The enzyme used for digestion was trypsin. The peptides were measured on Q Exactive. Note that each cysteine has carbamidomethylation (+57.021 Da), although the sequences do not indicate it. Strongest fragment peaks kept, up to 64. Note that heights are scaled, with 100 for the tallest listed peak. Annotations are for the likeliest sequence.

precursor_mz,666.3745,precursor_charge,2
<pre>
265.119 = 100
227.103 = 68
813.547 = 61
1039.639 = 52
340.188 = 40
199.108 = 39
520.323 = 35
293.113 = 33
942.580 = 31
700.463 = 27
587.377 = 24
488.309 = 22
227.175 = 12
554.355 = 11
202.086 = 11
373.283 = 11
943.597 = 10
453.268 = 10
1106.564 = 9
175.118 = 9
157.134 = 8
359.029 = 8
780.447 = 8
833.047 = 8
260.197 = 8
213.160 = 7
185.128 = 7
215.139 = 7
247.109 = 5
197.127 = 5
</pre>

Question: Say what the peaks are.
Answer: 265.119 is a2 | 227.103 is internal EP | 813.547 is y7 | 1039.639 is y9 | 340.188 is internal PEL | 199.108 is internal EP-CO | 520.323 is y9++ | 293.113 is b2 | 942.580 is y8 | 700.463 is y6 | 587.377 is y5 | 488.309 is y4 | 227.175 is internal LL | 373.283 is y3 | 453.268 is internal PELL | 260.197 is y2 | 213.160 is internal LV

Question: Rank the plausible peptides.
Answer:
1. YEPELLVDLLK 99%